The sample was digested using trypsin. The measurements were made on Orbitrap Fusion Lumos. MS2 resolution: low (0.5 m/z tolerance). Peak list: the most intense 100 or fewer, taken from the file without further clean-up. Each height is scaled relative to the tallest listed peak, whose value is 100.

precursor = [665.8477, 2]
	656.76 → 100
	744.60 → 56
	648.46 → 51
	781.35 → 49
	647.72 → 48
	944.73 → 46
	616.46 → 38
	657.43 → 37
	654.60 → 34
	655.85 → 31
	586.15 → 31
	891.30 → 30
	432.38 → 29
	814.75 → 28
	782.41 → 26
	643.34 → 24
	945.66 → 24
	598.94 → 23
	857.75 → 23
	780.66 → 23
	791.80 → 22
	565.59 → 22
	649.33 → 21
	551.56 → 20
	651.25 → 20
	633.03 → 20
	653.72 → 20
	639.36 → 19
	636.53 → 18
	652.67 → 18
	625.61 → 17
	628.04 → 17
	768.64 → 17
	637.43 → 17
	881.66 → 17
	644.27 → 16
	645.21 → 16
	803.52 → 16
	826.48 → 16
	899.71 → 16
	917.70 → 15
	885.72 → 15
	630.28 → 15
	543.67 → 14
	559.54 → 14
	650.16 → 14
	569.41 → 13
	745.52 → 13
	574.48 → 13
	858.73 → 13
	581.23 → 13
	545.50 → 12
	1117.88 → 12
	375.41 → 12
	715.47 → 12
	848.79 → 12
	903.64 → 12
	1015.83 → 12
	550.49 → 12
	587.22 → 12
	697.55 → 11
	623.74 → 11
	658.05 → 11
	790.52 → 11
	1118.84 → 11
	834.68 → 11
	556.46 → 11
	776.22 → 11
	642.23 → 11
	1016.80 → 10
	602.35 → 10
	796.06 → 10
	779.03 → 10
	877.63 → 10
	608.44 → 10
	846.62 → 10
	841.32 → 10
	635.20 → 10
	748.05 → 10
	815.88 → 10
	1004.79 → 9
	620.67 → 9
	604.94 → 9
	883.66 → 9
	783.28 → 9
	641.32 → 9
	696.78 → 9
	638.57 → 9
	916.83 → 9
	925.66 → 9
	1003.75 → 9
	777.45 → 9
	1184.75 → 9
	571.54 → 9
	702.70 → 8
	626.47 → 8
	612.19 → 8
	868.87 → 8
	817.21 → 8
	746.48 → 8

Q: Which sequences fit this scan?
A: EDAASIQALGDLK
Certainty: 0.99

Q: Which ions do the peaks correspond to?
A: 375.41: y3, 432.38: y4, 545.50: y5, 569.41: b6-H2O, 616.46: y6, 656.76: precursor-H2O²⁺, 715.47: b7, 744.60: y7, 745.52: y7 iso1, 857.75: y8, 858.73: y8 iso1, 944.73: y9, 945.66: y9 iso1, 1184.75: b12

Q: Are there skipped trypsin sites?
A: No site was missed.